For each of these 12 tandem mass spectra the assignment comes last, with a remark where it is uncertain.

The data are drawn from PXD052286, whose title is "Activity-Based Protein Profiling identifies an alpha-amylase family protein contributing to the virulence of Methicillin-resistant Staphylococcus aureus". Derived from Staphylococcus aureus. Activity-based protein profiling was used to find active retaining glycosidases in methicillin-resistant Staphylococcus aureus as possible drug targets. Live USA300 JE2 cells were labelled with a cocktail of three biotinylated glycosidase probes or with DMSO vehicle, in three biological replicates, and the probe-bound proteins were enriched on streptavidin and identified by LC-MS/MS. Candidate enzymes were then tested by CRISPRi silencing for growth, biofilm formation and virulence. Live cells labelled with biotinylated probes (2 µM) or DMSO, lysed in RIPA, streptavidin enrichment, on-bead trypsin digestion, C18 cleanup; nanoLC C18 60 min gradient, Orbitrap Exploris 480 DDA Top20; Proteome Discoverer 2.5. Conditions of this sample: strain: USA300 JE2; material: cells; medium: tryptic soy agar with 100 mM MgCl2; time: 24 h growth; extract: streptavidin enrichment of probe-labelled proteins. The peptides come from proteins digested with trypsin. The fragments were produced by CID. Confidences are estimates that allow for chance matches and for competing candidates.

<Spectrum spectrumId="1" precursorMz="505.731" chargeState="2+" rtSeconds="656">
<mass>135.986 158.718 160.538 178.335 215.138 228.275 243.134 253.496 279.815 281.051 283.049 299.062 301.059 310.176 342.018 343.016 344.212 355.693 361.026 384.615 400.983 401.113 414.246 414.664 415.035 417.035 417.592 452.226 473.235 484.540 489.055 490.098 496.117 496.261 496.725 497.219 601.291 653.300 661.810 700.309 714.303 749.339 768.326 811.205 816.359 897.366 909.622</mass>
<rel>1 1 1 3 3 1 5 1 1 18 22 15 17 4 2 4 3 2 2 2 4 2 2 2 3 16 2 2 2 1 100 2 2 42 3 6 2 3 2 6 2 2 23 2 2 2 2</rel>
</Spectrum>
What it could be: {"IEDSNYNR": "90%"}
Modifications: none; Cleavages seen: 4 of 7
Annotation:
- 215.138: a2
- 243.134: b2
- 452.226: y3
- 496.725: precursor-H2O^2
- 497.219: precursor-NH3^2
- 653.300: y5
- 768.326: y6
- 897.366: y7

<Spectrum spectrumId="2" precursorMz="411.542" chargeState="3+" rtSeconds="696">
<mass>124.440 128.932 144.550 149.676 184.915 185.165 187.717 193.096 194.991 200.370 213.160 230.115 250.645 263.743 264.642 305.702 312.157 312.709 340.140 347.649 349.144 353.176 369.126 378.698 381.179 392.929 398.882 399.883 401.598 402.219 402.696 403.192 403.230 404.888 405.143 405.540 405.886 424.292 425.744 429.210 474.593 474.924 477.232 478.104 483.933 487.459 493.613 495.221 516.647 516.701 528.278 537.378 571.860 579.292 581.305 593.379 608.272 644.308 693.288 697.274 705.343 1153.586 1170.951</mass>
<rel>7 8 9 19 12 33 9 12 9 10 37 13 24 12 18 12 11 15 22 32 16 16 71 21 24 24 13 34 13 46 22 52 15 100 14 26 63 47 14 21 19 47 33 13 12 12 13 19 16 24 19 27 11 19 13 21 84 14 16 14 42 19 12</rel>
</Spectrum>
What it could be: {"KENGVDLSQDK": "85%", "something unlisted": "15%"}
Modifications: none; Cleavages seen: 3 of 10
Annotation:
- 230.115: y4-H2O^2
- 264.642: b5^2
- 353.176: y6^2
- 378.698: b7^2
- 405.540: precursor-H2O^3
- 429.210: b4
- 477.232: y4
- 528.278: b5
- 705.343: y6

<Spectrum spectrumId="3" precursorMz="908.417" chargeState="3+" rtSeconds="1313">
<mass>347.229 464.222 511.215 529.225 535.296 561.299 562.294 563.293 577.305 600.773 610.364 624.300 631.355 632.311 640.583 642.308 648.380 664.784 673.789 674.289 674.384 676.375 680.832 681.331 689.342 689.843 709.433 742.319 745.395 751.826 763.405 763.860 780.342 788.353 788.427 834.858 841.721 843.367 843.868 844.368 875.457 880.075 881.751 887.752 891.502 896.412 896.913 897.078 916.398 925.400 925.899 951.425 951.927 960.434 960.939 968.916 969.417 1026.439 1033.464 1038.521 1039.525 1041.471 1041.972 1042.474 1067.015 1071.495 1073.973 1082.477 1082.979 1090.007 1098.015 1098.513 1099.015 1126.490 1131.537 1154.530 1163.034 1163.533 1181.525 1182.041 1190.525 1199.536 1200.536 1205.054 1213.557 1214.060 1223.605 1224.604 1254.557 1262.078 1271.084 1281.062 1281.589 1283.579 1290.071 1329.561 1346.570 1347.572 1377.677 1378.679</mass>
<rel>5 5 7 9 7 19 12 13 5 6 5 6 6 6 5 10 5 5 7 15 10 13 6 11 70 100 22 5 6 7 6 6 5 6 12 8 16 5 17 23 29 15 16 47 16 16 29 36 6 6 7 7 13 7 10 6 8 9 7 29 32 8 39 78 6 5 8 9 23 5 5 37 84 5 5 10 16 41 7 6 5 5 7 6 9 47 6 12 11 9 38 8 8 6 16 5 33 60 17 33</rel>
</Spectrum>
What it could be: {"SPNTEIYQHEM(ox)PGGQYSNLSQQAK": "90%"}
Modifications: oxidation on M11; Cleavages seen: 10 of 23
Annotation:
- 511.215: b5-H2O
- 529.225: b5
- 561.299: y5
- 624.300: b6-H2O
- 642.308: b6
- 664.784: b11-H2O^2
- 673.789: b11^2
- 674.384: y6
- 680.832: y13-NH3^2
- 689.342: y13^2
- 689.843: y13^2 iso1
- 742.319: b13-NH3^2
- 788.353: b7-NH3
- 788.427: y7
- 834.858: b15-NH3^2
- 843.367: b15^2
- 875.457: y8
- 916.398: b8-NH3
- 951.425: y17-NH3^2
- 951.927: y17-NH3^2 iso1
- 1038.521: y9
- 1039.525: y9 iso1
- 1041.471: y18^2
- 1098.015: y19^2
- 1181.525: b10-H2O
- 1199.536: b10
- 1200.536: b10 iso1
- 1223.605: y11
- 1346.570: b11
- 1377.677: y13

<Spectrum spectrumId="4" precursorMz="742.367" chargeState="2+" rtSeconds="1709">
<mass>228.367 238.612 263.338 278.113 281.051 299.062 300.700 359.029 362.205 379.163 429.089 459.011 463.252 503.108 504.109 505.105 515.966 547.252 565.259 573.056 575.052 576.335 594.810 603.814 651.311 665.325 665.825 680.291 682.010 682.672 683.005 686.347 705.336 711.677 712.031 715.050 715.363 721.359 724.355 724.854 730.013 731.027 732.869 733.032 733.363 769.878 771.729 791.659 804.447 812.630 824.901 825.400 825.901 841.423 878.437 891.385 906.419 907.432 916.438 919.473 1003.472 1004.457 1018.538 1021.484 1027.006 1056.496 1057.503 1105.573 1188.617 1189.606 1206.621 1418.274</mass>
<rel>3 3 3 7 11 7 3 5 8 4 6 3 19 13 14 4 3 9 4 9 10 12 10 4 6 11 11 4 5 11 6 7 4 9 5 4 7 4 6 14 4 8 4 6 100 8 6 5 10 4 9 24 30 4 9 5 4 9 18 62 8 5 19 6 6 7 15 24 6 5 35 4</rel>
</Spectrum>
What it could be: {"YNTSVDDIITSQK": "99%"}
Modifications: none; Cleavages seen: 8 of 12
Annotation:
- 278.113: b2
- 362.205: y3
- 379.163: b3
- 463.252: y4
- 547.252: b5-H2O
- 565.259: b5
- 576.335: y5
- 594.810: y11-H2O^2
- 603.814: y11^2
- 680.291: b6
- 733.363: precursor-H2O^2
- 804.447: y7
- 919.473: y8
- 1003.472: b9-H2O
- 1004.457: b9-NH3
- 1018.538: y9
- 1021.484: b9
- 1105.573: y10
- 1188.617: y11-H2O
- 1206.621: y11

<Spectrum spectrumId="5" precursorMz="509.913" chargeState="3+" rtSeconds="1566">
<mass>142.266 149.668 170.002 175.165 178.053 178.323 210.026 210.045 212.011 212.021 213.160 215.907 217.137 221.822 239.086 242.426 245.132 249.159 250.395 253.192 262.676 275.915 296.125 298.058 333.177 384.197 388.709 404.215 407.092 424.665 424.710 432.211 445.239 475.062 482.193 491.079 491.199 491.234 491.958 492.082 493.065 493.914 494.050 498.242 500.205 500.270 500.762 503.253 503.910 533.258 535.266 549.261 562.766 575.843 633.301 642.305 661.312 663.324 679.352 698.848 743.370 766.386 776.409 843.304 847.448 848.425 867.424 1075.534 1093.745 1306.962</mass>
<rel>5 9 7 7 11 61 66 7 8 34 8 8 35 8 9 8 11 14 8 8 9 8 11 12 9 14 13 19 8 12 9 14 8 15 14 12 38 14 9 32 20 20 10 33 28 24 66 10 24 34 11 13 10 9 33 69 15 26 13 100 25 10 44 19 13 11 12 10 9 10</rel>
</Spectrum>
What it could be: {"MLEHLGWQEAADK": "99%"}
Modifications: none; Cleavages seen: 6 of 12
Annotation:
- 217.137: a2
- 245.132: b2
- 333.177: y3
- 404.215: y4
- 498.242: b8^2
- 503.910: precursor-H2O^3
- 533.258: y5
- 562.766: b9^2
- 633.301: y11-H2O^2
- 642.305: y11^2
- 661.312: y6
- 663.324: b6-H2O
- 698.848: y12^2
- 867.424: b7

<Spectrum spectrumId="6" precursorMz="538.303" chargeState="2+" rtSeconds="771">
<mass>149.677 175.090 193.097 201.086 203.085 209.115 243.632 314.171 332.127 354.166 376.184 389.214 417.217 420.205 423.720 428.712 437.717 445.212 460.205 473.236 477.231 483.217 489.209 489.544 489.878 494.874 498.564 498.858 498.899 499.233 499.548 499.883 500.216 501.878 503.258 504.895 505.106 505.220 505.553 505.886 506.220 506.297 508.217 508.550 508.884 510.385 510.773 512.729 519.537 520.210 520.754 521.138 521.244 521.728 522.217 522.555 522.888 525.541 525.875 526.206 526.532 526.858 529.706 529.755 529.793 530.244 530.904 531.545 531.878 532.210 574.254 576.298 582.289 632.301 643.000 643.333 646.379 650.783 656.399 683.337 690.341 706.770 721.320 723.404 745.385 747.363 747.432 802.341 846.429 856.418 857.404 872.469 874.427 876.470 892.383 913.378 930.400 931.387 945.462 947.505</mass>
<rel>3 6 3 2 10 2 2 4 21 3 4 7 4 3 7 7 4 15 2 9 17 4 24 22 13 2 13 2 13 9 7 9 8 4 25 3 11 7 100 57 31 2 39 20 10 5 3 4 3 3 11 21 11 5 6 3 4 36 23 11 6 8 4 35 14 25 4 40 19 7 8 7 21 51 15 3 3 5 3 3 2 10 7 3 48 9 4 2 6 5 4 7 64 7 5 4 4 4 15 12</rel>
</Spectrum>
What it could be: {"KAETLISEGK": "90%"}
Modifications: none; Cleavages seen: 6 of 9
Annotation:
- 420.205: y4
- 529.793: precursor-NH3^2
- 646.379: y6
- 656.399: b6
- 747.432: y7
- 872.469: b8
- 876.470: y8
- 947.505: y9

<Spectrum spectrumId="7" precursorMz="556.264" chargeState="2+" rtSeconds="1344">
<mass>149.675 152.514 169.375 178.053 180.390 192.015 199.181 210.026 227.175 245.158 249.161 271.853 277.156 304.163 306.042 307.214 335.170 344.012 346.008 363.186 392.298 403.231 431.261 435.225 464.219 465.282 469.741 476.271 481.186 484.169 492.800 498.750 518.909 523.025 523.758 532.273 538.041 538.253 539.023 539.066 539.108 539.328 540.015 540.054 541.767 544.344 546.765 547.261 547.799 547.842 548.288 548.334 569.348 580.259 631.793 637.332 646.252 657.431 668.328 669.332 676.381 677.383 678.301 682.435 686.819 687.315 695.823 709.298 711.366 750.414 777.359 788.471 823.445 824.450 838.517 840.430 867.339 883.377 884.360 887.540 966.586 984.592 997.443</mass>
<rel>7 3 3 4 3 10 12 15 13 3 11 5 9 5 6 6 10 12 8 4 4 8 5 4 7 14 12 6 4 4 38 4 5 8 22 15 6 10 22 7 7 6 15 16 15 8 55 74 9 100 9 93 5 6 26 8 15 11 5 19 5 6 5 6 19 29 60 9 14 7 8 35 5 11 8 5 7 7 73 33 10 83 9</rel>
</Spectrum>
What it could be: {"(pyro)-QMSIHEVER": "90%"}
Modifications: cyclisation to pyroglutamate on the N-terminus; Cleavages seen: 5 of 8
Annotation:
- 304.163: y2
- 335.170: y5^2
- 403.231: y3
- 435.225: y7^2
- 532.273: y4
- 547.261: precursor-H2O^2
- 580.259: b5
- 669.332: y5
- 709.298: b6

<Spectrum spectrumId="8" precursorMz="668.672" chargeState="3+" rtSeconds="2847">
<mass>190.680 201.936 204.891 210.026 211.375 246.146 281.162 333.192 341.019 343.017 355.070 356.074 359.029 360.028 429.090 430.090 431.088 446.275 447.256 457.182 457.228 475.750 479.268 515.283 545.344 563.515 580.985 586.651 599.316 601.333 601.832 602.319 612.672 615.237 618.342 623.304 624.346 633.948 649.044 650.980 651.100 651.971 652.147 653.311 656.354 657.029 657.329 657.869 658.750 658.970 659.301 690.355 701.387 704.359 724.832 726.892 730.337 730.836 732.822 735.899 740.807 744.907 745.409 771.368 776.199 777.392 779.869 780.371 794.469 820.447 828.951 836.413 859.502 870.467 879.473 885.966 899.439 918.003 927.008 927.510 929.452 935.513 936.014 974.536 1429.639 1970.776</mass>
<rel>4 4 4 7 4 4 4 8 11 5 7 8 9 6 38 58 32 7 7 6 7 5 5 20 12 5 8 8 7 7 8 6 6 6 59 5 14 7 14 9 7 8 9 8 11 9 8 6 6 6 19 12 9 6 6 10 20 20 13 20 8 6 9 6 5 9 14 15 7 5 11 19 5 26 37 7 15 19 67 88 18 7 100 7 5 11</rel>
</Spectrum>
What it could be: {"TPEIELTDMDTNVVLWK": "90%"}
Modifications: none; Cleavages seen: 6 of 16
Annotation:
- 333.192: y2
- 446.275: y3
- 545.344: y4
- 859.502: y7
- 899.439: b8
- 974.536: y8

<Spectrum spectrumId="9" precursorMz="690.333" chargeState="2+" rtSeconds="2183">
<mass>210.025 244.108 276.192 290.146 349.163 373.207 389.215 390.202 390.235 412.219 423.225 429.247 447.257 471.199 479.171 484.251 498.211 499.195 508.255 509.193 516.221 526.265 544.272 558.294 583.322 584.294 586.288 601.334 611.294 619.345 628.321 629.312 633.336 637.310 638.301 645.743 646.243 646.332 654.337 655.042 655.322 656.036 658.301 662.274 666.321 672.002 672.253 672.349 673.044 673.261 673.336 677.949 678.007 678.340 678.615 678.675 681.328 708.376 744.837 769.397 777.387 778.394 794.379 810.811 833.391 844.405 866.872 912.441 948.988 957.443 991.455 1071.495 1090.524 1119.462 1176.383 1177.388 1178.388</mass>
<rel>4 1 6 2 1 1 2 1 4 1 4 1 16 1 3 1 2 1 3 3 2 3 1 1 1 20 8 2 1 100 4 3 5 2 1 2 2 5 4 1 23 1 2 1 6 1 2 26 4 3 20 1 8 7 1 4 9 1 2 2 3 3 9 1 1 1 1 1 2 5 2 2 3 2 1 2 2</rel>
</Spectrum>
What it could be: {"(pyro)-QTPLYQNYVDR": "99%"}
Modifications: cyclisation to pyroglutamate on the N-terminus; Cleavages seen: 6 of 10
Annotation:
- 290.146: y2
- 389.215: y3
- 423.225: b4
- 558.294: a5
- 584.294: y9^2
- 586.288: b5
- 666.321: y5
- 681.328: precursor-H2O^2
- 794.379: y6
- 957.443: y7
- 991.455: b8
- 1090.524: b9

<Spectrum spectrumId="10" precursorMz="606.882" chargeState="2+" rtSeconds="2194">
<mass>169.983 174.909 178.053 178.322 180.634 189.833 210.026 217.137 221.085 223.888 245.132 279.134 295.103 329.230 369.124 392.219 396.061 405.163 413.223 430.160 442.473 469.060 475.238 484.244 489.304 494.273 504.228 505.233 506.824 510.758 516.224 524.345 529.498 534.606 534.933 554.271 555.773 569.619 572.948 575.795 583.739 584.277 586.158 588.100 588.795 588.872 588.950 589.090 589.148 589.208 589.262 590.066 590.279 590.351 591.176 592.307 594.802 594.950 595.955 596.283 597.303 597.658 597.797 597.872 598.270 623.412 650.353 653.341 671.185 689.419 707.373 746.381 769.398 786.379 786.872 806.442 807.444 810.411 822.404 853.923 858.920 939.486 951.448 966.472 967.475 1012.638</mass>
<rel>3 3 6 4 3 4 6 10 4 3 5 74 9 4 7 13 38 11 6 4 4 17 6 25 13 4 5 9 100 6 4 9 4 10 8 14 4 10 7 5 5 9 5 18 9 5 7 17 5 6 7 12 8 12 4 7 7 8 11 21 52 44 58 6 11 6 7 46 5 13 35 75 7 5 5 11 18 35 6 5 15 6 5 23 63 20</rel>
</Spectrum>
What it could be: {"SLPLIVTTIQK": "90%"}
Modifications: none; Cleavages seen: 4 of 10
Annotation:
- 489.304: y4
- 506.824: y9^2
- 524.345: b5
- 590.351: y5
- 597.872: precursor-H2O^2
- 623.412: b6
- 689.419: y6
- 1012.638: y9

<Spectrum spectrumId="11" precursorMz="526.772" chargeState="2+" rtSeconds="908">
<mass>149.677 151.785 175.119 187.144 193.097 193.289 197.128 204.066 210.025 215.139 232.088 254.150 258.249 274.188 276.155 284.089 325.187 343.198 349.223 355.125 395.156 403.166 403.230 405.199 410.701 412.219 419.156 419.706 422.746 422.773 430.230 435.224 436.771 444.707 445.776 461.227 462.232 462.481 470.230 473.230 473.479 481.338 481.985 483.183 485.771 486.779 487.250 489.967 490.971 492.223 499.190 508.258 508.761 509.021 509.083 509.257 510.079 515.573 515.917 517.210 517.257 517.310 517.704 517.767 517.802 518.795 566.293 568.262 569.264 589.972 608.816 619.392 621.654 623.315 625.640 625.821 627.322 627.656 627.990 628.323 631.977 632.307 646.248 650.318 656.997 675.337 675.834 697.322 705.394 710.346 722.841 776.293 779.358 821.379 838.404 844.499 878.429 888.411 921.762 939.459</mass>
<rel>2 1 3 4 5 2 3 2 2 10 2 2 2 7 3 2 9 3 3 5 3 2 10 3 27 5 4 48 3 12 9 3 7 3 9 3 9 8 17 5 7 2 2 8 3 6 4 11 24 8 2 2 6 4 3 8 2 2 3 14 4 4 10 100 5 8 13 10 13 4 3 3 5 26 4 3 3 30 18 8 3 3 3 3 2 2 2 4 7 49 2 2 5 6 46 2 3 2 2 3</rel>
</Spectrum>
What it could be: {"LTQSGYEVR": "99%"}
Modifications: none; Cleavages seen: 8 of 8
Annotation:
- 175.119: y1
- 187.144: a2
- 197.128: b2-H2O
- 215.139: b2
- 274.188: y2
- 325.187: b3-H2O
- 343.198: b3
- 403.230: y3
- 410.701: y7-H2O^2
- 412.219: b4-H2O
- 419.706: y7^2
- 430.230: b4
- 461.227: y8-H2O^2
- 470.230: y8^2
- 487.250: b5
- 517.767: precursor-H2O^2
- 566.293: y4
- 623.315: y5
- 632.307: b6-H2O
- 650.318: b6
- 710.346: y6
- 779.358: b7
- 821.379: y7-NH3
- 838.404: y7
- 878.429: b8
- 939.459: y8

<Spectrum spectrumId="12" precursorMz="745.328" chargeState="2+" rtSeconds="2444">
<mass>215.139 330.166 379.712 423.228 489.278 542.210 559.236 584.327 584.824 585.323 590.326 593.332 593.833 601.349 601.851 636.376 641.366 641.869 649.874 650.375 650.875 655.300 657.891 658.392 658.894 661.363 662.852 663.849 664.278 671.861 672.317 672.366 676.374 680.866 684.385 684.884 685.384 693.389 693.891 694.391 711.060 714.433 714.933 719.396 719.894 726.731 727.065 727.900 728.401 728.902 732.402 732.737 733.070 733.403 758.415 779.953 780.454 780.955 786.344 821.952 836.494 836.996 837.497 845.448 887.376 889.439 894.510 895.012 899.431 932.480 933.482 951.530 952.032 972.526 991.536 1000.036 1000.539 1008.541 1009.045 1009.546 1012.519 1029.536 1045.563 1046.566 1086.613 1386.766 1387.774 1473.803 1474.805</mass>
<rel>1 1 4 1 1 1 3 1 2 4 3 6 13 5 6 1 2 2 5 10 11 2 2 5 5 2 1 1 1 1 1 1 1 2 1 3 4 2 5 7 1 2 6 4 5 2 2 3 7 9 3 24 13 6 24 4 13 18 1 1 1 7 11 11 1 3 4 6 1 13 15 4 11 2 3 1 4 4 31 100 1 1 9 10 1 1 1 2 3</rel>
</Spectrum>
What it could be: {"DTSWIYDADFEK": "60%", "something unlisted": "40%"}
Annotation:
- 423.228: y3
- 887.376: y7